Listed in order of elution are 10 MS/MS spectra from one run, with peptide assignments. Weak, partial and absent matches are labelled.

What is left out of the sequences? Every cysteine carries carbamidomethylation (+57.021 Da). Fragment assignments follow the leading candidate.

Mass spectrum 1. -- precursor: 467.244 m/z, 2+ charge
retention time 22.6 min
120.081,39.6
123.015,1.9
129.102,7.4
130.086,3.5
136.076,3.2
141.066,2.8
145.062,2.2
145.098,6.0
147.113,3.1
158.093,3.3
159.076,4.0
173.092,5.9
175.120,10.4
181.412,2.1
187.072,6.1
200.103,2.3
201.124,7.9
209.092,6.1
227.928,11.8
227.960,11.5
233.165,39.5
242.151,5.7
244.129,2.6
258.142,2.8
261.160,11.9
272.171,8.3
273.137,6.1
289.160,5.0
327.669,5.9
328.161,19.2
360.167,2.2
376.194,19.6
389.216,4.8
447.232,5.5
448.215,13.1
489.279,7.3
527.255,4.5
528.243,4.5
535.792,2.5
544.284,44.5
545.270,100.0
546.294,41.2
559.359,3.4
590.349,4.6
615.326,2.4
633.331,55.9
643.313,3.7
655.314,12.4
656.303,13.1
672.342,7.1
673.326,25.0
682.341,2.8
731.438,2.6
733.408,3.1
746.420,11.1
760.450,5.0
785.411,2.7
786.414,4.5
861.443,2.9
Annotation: y1 175.120; y3 289.160; y4 376.194; y5 489.279; y6 546.294; y7 633.331; y8 746.420; y9 861.443; b2 187.072; y1-NH3 158.093; y7-H2O 615.326; a2 159.076; int(LSG) 258.142
ID: ADLSGISGGR with an M+1 precursor
Estimated confidence: 90%
Bonds covered: 8 of 9; Protein match: Leukocyte elastase inhibitor (SERPINB1, G5BKF2); Stretches of unproven order: none

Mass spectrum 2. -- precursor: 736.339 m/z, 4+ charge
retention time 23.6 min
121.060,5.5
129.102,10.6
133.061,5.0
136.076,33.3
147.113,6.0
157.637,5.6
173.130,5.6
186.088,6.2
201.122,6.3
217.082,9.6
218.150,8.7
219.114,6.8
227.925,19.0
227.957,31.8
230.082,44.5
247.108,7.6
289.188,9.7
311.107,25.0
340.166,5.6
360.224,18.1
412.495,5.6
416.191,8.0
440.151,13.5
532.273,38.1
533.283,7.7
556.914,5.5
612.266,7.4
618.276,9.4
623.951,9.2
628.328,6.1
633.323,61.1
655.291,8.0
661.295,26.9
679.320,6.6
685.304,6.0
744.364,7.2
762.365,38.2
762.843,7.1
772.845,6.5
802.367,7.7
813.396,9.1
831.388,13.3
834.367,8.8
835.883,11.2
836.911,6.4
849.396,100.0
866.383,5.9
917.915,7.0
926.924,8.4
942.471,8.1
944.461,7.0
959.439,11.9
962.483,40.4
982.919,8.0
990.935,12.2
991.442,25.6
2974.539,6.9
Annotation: y1 147.113; y2 218.150; y3 289.188; y4 360.224; y6 532.273; y7 633.323; y8 762.365; y9 849.396; y10 962.483; b2 311.107; b3 440.151; b15^2+ 834.367; b17^3+ 618.276; b18^2+ 990.935; y1-H2O 129.102; y2-NH3 201.122; y9-H2O 831.388; b2-CH4SO 247.108; int(QG) 186.088; int(SE) 217.082; imm. Y 136.076; b18^2+ M+1 991.442
ID: YM[+15.9949]EEN[+0.9840]DQLKKGAAGDQGQLSETGDAAAK
Estimated confidence: 45%
Not ruled out: YM[+15.9949]EENDQ[+0.9840]LKKGAAGDQGQLSETGDAAAK (30%)
The fragments leave the site open.

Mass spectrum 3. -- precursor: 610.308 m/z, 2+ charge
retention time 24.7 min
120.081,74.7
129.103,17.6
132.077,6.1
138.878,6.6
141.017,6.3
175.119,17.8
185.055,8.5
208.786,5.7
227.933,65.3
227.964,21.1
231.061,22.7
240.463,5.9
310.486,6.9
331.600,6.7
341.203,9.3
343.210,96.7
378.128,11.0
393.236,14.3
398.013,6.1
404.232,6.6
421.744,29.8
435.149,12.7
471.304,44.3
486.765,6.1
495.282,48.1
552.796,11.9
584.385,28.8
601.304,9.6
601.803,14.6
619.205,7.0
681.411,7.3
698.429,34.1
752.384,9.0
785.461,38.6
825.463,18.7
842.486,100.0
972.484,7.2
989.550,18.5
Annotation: y1 175.119; y3 343.210; y4 471.304; y5 584.385; y6 698.429; y7 785.461; y7^2+ 393.236; y8 842.486; y8^2+ 421.744; y9 989.550; y9^2+ 495.282; y10^2+ 552.796; b2 231.061; b3 378.128; b4 435.149; y6-NH3 681.411; y6-NH3^2+ 341.203; y8-NH3 825.463; y9-NH3^2+ 486.765; b6-NH3 619.205; prec-H2O^2+ 601.304; prec-NH3^2+ 601.803; imm. F 120.081
ID: DDFGSNLKPAR
Estimated confidence: 99%
Bonds covered: 9 of 10; Termini: one end was not made by the enzyme; Stretches of unproven order: P9-A10

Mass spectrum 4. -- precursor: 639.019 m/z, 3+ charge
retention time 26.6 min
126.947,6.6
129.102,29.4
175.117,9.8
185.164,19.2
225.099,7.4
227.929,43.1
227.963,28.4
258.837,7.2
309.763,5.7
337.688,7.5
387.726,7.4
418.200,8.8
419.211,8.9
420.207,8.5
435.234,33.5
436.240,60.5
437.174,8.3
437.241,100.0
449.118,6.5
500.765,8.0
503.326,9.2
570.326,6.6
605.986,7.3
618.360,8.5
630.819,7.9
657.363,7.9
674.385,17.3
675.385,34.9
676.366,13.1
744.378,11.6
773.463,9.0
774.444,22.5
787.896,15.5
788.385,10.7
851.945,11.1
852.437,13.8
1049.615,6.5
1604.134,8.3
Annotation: y1 175.117; y4 503.326; y5 618.360; y6 675.385; y7 774.444; y7^2+ 387.726; y13^2+ 744.378; y14^2+ 787.896; y15^2+ 851.945; y6-H2O 657.363; a2 185.164
ID: VLKSHGQDYLVGN[+0.9840]KLSR
Estimated confidence: 90%
Not ruled out: VLKSHGQ[+0.9840]DYLVGNKLSR (5%)
The fragments leave the site open.
Bonds covered: 8 of 16; Protein match: Glutathione S-transferase (LOC101714852, G5BC72); Stretches of unproven order: V1-L2, H5-L10, K14-S16

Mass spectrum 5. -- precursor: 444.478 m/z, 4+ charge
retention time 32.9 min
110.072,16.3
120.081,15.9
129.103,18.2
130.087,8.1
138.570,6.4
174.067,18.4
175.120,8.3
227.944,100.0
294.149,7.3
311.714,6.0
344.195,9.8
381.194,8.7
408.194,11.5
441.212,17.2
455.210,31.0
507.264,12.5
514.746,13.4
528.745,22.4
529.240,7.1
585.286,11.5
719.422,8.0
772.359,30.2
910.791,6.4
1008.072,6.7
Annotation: y2 294.149; y3 408.194; y4 507.264; y6 719.422; b5 772.359; b6^2+ 455.210; b7^2+ 528.745; b8^2+ 585.286; y1-H2O 129.103; y1-NH3 130.087; y3-CH4SO 344.195; imm. H 110.072; imm. F 120.081
ID: FREW[+15.9949]HHFLVVNM[+15.9949]K
Estimated confidence: 65%

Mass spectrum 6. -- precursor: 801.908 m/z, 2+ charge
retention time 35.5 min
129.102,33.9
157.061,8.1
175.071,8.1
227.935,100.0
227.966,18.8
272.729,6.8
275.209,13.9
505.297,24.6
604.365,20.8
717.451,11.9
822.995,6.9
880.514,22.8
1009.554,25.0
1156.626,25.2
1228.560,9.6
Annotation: y2 275.209; y4 505.297; y5 604.365; y6 717.451; y7 880.514; y8 1009.554; y9 1156.626; b2 175.071; y1-H2O 129.102; b2-H2O 157.061
ID: SSGTNFEYIVTEKK
Estimated confidence: 99%
Bonds covered: 8 of 13; Termini: one end was not made by the enzyme; Stretches of unproven order: G3-N5, T11-E12

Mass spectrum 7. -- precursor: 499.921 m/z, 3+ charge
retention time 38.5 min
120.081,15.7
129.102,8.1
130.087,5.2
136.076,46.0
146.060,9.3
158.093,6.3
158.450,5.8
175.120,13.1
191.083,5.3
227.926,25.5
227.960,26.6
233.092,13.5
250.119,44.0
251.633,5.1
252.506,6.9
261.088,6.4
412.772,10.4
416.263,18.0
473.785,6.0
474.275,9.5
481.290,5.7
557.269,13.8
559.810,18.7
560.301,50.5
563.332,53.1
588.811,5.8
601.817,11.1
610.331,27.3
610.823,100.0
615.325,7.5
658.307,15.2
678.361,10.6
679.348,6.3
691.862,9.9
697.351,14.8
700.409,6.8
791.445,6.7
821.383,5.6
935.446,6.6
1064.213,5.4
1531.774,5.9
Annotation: y1 175.120; y4 416.263; y5 563.332; y6 678.361; y7 791.445; y8^2+ 474.275; y10^2+ 560.301; y11^2+ 610.823; y1-NH3 158.093; y11-H2O^2+ 601.817; b2-NH3 261.088; a2 250.119; imm. F 120.081; imm. Y 136.076
ID: NYTGDRLN[+0.9840]FGLAR
Estimated confidence: 98%
Bonds covered: 8 of 12; Stretches of unproven order: N1-Y2, G4-D5, G10-A12

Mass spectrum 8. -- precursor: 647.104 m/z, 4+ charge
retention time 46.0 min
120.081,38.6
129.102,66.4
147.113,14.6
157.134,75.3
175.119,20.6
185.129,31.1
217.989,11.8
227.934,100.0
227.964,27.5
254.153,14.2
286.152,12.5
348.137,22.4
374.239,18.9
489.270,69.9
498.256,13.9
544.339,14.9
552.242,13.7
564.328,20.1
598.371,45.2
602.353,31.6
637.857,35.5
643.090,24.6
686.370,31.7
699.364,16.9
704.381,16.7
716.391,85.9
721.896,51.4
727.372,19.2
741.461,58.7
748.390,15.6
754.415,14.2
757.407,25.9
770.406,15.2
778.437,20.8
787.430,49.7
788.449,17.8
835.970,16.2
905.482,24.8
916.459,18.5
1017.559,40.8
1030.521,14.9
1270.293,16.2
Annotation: y1 147.113; y3 374.239; y4 489.270; y5 602.353; y6 716.391; y7 787.430; y9 1030.521; b6 686.370; b7 757.407; b9 1017.559; b11^2+ 637.857; b13^2+ 721.896; b14^2+ 778.437; y1-H2O 129.102; y6-NH3 699.364; y7-NH3 770.406; b10-H2O^2+ 564.328; int(AL-CO) 157.134; int(AL) 185.129; imm. F 120.081
ID: KISELDAFLKEPALNEANLN[+0.9840]NLK
Estimated confidence: 95%
Bonds covered: 12 of 22; Protein match: Proteasome activator complex subunit 1 (PSME1, A0A0P6JH20); Stretches of unproven order: K1-D6, F8-L9, K10-E11, P12-A13, N15-E16, N21-L22

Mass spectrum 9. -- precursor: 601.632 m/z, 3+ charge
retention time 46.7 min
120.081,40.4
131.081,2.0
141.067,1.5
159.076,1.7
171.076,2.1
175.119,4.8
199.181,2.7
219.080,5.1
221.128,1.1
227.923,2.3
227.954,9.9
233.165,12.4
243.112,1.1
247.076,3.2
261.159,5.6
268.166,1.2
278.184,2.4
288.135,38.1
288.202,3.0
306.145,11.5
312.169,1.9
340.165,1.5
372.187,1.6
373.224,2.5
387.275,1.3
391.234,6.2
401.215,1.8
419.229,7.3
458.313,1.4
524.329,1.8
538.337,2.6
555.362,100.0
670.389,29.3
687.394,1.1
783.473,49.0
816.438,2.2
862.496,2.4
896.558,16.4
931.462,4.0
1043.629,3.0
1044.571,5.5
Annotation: y1 175.119; y2 288.202; y3 387.275; y4 524.329; y5 687.394; y6 816.438; y7 931.462; b2 247.076; a2 219.080
ID: DMLGGN[+0.9840]GILDEYHVIR
Estimated confidence: 90%
Bonds covered: 8 of 15; Stretches of unproven order: D1-M2, L3-L9

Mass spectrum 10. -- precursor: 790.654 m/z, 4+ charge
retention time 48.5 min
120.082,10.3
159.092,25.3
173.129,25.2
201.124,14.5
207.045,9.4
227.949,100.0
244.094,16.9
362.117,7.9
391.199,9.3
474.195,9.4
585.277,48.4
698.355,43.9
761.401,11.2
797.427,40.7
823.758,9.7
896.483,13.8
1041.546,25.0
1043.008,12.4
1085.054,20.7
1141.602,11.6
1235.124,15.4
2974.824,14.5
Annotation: y3 391.199; y5 585.277; y6 698.355; y7 797.427; y8 896.483; y19^2+ 1041.546; y20^2+ 1085.054; y21^2+ 1141.602; y21^3+ 761.401; b2 201.124; a2 173.129; int(N[+0.9840]GA) 244.094; imm. F 120.082; imm. W 159.092
ID: VTN[+0.9840]GAFTGEISPGM[+15.9949]IKDLGATWVVLGHSER
Estimated confidence: 55%
Not ruled out: VTNGAFTGEISPGM[+15.9949]IKDLGATWVVLGHSER with an M+1 precursor (20%); VTNGAFTGEISPGMIKDLGATW[+15.9949]VVLGHSER with an M+1 precursor (5%); VTNGAFTGEISP[+15.9949]GMIKDLGATWVVLGHSER with an M+1 precursor (5%)

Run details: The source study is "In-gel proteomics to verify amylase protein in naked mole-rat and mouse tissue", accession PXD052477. Species in the dataset: Mus musculus and Heterocephalus glaber. Recorded for this sample: extract: in-gel tryptic digest. The proteins had been digested by trypsin. Which instrument and fragmentation? Orbitrap Exploris 480 and HCD.